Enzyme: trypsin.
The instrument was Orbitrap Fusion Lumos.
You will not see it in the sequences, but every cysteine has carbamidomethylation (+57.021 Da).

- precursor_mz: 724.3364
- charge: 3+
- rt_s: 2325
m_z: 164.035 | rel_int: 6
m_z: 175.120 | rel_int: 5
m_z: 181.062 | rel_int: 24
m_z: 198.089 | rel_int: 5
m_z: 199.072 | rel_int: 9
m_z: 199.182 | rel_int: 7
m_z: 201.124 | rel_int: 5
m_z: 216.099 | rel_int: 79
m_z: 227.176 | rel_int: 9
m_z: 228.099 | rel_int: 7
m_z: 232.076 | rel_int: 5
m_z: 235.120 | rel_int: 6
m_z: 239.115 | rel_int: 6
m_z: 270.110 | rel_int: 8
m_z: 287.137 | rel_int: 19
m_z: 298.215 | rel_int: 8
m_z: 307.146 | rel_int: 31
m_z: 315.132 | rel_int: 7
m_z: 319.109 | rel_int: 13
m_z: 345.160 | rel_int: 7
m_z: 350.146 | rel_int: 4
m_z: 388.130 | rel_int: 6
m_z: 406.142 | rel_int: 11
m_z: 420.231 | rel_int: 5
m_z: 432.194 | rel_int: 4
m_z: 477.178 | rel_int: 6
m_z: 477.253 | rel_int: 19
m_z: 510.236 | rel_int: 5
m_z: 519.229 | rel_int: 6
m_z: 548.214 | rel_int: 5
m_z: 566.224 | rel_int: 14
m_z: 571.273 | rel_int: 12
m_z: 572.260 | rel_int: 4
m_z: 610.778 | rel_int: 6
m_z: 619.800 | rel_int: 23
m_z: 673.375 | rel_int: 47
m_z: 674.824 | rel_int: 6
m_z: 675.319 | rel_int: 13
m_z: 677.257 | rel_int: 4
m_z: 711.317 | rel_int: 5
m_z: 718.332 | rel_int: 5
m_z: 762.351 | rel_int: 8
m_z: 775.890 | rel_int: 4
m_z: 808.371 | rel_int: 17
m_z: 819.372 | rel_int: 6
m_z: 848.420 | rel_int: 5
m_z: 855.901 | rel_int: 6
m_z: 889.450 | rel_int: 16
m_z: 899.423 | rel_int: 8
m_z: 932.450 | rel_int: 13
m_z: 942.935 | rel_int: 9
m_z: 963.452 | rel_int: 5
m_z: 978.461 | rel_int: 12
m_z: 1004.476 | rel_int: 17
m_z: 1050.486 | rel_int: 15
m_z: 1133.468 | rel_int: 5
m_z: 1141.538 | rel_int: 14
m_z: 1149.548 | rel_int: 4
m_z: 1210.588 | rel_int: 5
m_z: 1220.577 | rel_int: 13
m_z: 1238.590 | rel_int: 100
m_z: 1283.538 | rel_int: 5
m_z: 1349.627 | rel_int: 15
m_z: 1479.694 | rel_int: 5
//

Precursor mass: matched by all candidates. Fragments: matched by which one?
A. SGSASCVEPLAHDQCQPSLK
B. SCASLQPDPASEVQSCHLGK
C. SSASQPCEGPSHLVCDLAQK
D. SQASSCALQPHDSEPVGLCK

Select D (SQASSCALQPHDSEPVGLCK).

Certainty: 0.99
Interpreted peaks: {"198.09": "b2-H2O+", "199.07": "b2-NH3+", "216.10": "b2+", "232.08": "int CA", "235.12": "int PH", "270.11": "b3-NH3+", "287.14": "b3+", "307.15": "y2+", "319.11": "int SCA", "345.16": "int CAL", "350.15": "int PHD", "406.14": "int ASSC", "420.23": "y3+", "432.19": "int SCAL", "477.25": "y4+", "566.22": "int PHDSE", "571.27": "y10++", "619.80": "y11++", "673.38": "y6+", "674.82": "y12-H2O++", "675.32": "y12-NH3++", "718.33": "precursor-H2O+++", "775.89": "y14++", "855.90": "y15++", "889.45": "y8+", "899.42": "y16++", "942.94": "y17++", "978.46": "y18++", "1004.48": "y9+", "1141.54": "y10+", "1220.58": "y11-H2O+", "1238.59": "y11+", "1349.63": "y12-NH3+"}